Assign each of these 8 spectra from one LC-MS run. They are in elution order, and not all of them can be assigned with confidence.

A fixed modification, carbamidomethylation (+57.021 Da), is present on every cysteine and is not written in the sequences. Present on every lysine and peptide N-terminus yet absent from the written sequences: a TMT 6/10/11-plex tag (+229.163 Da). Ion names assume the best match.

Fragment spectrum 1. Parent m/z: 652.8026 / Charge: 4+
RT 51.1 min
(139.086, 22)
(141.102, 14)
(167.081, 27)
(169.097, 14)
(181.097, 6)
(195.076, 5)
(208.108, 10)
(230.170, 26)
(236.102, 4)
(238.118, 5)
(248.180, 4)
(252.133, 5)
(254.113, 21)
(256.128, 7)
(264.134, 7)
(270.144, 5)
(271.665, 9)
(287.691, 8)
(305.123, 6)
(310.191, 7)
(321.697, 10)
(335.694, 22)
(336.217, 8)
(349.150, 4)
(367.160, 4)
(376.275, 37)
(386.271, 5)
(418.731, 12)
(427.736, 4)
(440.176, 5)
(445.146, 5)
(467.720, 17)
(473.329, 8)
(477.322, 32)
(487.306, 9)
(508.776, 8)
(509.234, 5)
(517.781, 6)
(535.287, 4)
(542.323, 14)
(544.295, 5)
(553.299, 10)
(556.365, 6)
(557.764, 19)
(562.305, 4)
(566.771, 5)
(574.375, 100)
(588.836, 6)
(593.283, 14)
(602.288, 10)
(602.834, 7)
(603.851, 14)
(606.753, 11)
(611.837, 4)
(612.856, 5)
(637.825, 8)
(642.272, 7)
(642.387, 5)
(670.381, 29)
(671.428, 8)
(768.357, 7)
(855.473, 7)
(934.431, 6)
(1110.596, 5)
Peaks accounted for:
y1: 376.275
y2: 477.322
y3: 574.375
y3++: 287.691
y4: 671.428
y4++: 336.217
b1: 386.271
b4: 768.357
y3-H2O: 556.365
y6-H3PO4: 855.473
y9-H3PO4: 1110.596
b3-H3PO4: 542.323
b3-H3PO4++: 271.665
b4-H3PO4: 670.381
b4-H3PO4++: 335.694
b6-H3PO4: 934.431
b6-H3PO4++: 467.720
b8-H3PO4++: 566.771
b8-H2O++: 606.753
b9-H3PO4++: 602.288
b9-H2O++: 642.272
internal PA-CO: 141.102
internal PA: 169.097
internal PAS-H2O: 238.118
internal PTA-H2O: 252.133
internal PAS: 256.128
internal PTA: 270.144
intact tag: 230.170
Matches:
1. RSS[Phospho]QPS[Phospho]PTAVPASDS[Phospho]PPTK | low, 45%
2. RS[Phospho]SQPS[Phospho]PTAVPASDS[Phospho]PPTK | very low, 30%
3. RSS[Phospho]QPS[Phospho]PTAVPAS[Phospho]DSPPTK | very low, 5%
4. RS[Phospho]SQPS[Phospho]PTAVPAS[Phospho]DSPPTK | very low, 5%
Observed mass: 2607.181 Da

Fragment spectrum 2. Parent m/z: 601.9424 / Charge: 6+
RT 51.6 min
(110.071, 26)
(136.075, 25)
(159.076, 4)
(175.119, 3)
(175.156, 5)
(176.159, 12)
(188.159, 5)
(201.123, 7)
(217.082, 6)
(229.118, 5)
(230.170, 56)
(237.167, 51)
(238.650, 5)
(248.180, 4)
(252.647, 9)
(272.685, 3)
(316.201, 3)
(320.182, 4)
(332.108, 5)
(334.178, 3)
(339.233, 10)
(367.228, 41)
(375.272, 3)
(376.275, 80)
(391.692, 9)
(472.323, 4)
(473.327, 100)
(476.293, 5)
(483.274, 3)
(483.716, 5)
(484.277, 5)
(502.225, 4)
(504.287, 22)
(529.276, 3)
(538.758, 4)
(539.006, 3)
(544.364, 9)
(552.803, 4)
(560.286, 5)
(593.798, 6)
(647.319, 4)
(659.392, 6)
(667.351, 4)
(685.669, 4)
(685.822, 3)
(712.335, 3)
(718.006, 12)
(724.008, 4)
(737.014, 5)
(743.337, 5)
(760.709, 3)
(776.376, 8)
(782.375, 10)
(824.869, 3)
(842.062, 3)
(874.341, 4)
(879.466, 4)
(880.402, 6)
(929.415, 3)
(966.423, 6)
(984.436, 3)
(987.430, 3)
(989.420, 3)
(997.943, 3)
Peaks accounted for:
y1: 376.275
y2: 473.327
y2++: 237.167
y3: 544.364
y3++: 272.685
y4: 659.392
b1: 367.228
b2: 504.287
b2++: 252.647
b3: 667.351
b3++: 334.178
b4: 782.375
b4++: 391.692
b6: 984.436
b6-H2O: 966.423
b6-H2O++: 483.716
a1: 339.233
a2: 476.293
internal DL-CO: 201.123
internal DL: 229.118
internal SDE: 332.108
internal TREN[Deamidated]: 502.225
immonium H: 110.071
immonium Y: 136.075
intact tag: 230.170
Matches:
1. HHYDSDEKS[Phospho]ETREN[Deamidated]GVT[Phospho]DDLDAPK | very low, 25%
2. HHYDS[Phospho]DEKS[Phospho]ETRENGVTDDLDAPK isolated at M+1 | very low, 20%
3. HHYDS[Phospho]DEKSETRENGVT[Phospho]DDLDAPK isolated at M+1 | very low, 10%
4. HHYDS[Phospho]DEKSET[Phospho]RENGVTDDLDAPK isolated at M+1 | very low, 10%
Observed mass: 3605.611 Da

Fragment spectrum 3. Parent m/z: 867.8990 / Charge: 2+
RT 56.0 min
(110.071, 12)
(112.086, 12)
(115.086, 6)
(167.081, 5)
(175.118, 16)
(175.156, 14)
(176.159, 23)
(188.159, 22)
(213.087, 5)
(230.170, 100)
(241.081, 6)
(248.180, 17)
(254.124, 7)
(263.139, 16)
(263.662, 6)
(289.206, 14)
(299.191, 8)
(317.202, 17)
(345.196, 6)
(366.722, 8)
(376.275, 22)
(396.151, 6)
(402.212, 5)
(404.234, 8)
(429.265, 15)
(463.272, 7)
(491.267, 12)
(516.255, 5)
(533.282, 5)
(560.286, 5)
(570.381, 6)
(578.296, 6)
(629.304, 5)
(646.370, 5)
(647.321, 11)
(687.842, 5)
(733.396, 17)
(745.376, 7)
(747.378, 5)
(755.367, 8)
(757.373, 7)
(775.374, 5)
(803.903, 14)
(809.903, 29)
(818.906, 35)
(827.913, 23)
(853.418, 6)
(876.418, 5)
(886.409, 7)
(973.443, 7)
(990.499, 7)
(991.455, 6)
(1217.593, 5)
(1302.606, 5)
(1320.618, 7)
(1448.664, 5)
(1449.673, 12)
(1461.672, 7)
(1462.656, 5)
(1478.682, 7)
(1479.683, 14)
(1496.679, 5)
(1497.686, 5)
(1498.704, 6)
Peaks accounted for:
y2: 263.139
y4: 533.282
y5: 646.370
y6: 733.396
y8: 990.499
b1: 317.202
b2: 404.234
b3: 491.267
b4: 578.296
y3-NH3: 402.212
y4-NH3: 516.255
y12-H3PO4: 1320.618
b4-H2O: 560.286
b5-H3PO4: 647.321
b6-H3PO4: 775.374
b8-H3PO4: 991.455
b11-H3PO4++: 687.842
a1: 289.206
a3: 463.272
p-H3PO4++: 818.906
immonium R-NH3: 112.086
intact tag: 230.170
Matches:
1. SSSSS[Phospho]QESLNRPF | fairly high, 90%
2. SSSS[Phospho]SQESLNRPF | very low, 5%
Calculated monoisotopic mass: 1733.7824 Da
Intensity explained: 43%
Observed mass: 1733.783 Da
Stretches of unproven order: Q6-E7, N10-R11, P12-F13

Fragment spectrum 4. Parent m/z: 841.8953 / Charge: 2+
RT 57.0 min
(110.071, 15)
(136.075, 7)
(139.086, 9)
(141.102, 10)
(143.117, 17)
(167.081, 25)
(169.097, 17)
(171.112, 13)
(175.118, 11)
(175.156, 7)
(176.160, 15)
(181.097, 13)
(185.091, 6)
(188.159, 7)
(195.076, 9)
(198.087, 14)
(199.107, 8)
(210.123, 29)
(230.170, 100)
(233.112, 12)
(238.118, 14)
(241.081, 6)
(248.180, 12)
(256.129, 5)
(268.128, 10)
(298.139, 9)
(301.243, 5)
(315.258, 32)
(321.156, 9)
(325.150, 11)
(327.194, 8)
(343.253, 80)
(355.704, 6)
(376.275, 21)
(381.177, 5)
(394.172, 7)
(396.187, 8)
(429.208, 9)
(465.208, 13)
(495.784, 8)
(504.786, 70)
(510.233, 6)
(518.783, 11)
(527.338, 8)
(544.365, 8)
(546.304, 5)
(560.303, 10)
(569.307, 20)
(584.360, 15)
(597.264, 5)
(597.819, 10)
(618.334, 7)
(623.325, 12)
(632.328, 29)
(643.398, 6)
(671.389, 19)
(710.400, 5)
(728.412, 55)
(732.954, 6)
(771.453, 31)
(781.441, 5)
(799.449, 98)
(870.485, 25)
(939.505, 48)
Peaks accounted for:
y2: 233.112
b1: 343.253
b3: 527.338
b4: 584.360
b5: 671.389
b6: 728.412
b7: 799.449
b8: 870.485
b6-H2O: 710.400
b7-H2O: 781.441
b9-H3PO4: 939.505
a1: 315.258
a5: 643.398
a7: 771.453
internal PTG-H2O: 238.118
internal PTG: 256.129
intact tag: 230.170
Matches:
1. LPSGSGAAS[Phospho]PTGSAVD | high, 98%
Calculated monoisotopic mass: 1681.7763 Da
Intensity explained: 49%
Observed mass: 1681.776 Da
Stretches of unproven order: P2-S3, S9-A14, V15-D16

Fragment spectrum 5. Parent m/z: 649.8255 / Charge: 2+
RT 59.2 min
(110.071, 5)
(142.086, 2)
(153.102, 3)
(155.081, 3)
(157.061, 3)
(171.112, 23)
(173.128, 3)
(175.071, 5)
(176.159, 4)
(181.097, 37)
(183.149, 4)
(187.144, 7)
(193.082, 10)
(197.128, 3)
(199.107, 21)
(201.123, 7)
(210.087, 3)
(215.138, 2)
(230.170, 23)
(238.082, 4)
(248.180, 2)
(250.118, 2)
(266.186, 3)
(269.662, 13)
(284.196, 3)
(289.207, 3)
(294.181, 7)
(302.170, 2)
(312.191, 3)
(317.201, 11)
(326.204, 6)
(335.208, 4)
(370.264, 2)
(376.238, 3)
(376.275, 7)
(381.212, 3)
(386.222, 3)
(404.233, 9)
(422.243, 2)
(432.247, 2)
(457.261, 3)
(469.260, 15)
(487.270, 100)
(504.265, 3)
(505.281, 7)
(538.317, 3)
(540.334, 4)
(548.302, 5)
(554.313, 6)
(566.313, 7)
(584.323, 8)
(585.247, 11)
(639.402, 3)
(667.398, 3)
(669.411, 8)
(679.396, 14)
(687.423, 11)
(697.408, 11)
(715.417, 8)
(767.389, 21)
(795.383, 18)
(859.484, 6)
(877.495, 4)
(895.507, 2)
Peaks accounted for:
y2: 193.082
y5: 504.265
b1: 317.201
b2: 404.233
b3: 585.247
b5: 795.383
y2-H2O: 175.071
b2-H2O: 386.222
b3-H3PO4: 487.270
b4-H3PO4: 584.323
b5-H3PO4: 697.408
b7-H3PO4: 895.507
a1: 289.207
a2: 376.238
a5: 767.389
internal LPT-H2O: 294.181
internal TIS: 302.170
internal LPT: 312.191
intact tag: 230.170
Matches:
1. SST[Phospho]PLPTISS | fairly high, 90%
Calculated monoisotopic mass: 1297.6370 Da
Intensity explained: 47%
Observed mass: 1297.636 Da
Stretches of unproven order: P4-L5, P6-I8

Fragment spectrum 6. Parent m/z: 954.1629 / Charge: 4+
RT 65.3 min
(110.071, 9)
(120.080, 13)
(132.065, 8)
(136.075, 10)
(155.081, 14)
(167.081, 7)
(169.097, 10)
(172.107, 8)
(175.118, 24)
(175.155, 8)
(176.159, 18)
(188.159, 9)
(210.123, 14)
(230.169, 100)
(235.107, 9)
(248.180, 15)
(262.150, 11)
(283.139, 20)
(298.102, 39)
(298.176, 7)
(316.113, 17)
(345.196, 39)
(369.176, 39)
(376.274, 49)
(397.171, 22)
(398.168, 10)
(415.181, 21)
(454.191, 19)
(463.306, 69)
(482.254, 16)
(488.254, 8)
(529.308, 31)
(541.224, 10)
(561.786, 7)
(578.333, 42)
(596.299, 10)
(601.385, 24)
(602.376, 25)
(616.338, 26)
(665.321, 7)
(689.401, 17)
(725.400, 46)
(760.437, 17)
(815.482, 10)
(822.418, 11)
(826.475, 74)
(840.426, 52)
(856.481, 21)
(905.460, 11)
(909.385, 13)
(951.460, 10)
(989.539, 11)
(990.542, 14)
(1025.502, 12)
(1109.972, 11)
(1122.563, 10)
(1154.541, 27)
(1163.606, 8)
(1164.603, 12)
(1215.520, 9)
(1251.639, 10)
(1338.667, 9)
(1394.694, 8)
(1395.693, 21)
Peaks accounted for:
y1: 376.274
y2: 463.306
y3: 578.333
y4: 725.400
y5: 840.426
y7: 1025.502
y8: 1122.563
y8++: 561.786
b1: 345.196
b2: 482.254
b3: 596.299
y5-H2O: 822.418
y6-NH3: 951.460
b4-H2O: 665.321
b6-H2O: 909.385
internal PGQ: 283.139
internal PGQN[Deamidated]: 398.168
internal ADDI: 415.181
immonium H: 110.071
immonium F: 120.080
immonium Y: 136.075
intact tag: 230.169
Matches:
1. DHNSEDEDEDKY[Phospho]ADDIDM[Oxidation]PGQN[Deamidated]FDSK | fairly high, 90%
Calculated monoisotopic mass: 3812.6129 Da
Intensity explained: 45%
Observed mass: 3812.622 Da
Stretches of unproven order: S4-M18, G20-Q21

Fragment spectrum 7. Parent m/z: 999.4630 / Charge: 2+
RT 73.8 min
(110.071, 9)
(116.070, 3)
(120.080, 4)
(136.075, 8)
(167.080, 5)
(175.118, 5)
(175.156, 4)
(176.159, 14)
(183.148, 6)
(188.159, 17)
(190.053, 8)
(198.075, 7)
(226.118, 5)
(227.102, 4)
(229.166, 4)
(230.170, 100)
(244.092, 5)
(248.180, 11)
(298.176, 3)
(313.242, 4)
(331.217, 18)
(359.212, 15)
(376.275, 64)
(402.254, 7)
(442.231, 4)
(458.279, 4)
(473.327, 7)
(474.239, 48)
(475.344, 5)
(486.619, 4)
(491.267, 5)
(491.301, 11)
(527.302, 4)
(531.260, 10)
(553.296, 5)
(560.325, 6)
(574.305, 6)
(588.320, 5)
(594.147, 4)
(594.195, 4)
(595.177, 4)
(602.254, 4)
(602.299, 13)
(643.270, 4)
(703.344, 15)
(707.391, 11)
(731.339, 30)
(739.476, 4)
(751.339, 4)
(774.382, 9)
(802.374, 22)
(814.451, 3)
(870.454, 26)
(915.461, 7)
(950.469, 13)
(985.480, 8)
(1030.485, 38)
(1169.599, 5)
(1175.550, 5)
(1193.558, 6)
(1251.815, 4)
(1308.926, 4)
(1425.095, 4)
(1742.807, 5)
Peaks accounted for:
y1: 376.275
y2: 491.301
b1: 359.212
b2: 474.239
b3: 602.299
b4: 731.339
b5: 802.374
b6: 915.461
b7: 1030.485
b8: 1193.558
y3-H3PO4: 560.325
y4-H3PO4: 707.391
y5-H3PO4: 870.454
y6-H3PO4: 985.480
y8-H3PO4: 1169.599
a1: 331.217
a3: 574.305
a4: 703.344
a5: 774.382
p-H3PO4++: 950.469
internal DQ: 244.092
internal QEAL: 442.231
immonium F: 120.080
immonium Y: 136.075
intact tag: 230.170
Matches:
1. EDQEALDYFS[Phospho]DK | high, 99%
Calculated monoisotopic mass: 1996.9073 Da
Intensity explained: 69%
Observed mass: 1996.911 Da
Stretches of unproven order: F9-S10

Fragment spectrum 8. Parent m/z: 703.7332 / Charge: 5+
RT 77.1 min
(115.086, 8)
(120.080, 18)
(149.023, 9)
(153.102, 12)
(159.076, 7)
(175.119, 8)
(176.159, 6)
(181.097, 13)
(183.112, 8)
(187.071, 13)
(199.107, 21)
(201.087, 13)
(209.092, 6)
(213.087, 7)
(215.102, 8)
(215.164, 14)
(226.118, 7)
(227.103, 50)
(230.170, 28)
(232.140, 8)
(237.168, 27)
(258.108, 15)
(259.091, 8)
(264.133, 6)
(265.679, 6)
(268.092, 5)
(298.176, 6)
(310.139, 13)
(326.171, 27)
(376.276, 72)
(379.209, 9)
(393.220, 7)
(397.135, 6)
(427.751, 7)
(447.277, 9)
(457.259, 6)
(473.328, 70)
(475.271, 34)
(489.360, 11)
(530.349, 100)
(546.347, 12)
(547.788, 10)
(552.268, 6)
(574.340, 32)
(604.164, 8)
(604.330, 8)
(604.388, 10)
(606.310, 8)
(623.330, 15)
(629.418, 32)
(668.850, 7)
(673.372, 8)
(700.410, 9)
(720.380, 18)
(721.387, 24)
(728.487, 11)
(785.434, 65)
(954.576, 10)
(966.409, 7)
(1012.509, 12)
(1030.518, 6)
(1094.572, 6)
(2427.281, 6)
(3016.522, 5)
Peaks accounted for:
y1: 376.276
y2: 473.328
y2++: 237.168
y3: 530.349
y3++: 265.679
y4: 629.418
y5: 728.487
y7: 954.576
b3: 475.271
b4: 574.340
b3-H2O: 457.259
b6-H3PO4: 785.434
b9-H3PO4: 1094.572
a3: 447.277
a4: 546.347
internal DA-CO: 159.076
internal DA: 187.071
internal PE-CO: 199.107
internal AE: 201.087
internal PE-H2O: 209.092
internal PD: 213.087
internal VD: 215.102
internal GAP: 226.118
internal PE: 227.103
internal DAA: 258.108
internal EE: 259.091
internal PPD: 310.139
internal PDL: 326.171
internal PPDLE: 552.268
intact tag: 230.170
Matches:
1. TGSVQT[Phospho]PPDLESS[Phospho]EEVDAAEGAPEVVGPK isolated at M+1 | low, 45%
2. TGSVQT[Phospho]PPDLES[Phospho]SEEVDAAEGAPEVVGPK isolated at M+1 | low, 40%
Observed mass: 3513.630 Da (M+1 peak)

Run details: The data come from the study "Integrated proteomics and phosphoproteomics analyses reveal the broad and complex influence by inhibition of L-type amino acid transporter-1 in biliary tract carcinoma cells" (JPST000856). The sample analysed here came from Homo sapiens. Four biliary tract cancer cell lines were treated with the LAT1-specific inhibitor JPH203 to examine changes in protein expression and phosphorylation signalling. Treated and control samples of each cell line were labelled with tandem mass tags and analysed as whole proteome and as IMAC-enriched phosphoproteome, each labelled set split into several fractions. Experimental condition: strain: KKU-213; material: biliary tract cancer cells; extract: IMAC phosphopeptide enrichment. Proteins were proteolysed with trypsin. MS used: Q Exactive.